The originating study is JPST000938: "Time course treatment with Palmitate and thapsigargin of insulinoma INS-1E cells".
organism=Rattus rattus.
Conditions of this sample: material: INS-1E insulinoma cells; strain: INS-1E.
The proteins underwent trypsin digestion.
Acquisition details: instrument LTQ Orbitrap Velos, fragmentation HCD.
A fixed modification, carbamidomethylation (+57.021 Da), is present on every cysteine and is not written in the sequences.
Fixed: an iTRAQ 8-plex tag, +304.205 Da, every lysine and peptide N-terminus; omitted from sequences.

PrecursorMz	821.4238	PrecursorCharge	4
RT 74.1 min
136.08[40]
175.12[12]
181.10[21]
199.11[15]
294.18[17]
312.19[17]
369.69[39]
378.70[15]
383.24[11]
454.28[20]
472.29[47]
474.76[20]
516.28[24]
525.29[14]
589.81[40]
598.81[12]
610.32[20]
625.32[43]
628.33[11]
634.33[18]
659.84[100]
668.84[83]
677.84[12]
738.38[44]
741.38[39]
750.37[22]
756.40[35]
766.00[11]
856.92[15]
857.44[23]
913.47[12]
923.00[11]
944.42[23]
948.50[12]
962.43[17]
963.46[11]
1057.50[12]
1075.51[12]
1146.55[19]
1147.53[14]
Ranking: no confident match
Precursor neutral mass: 3281.666 Da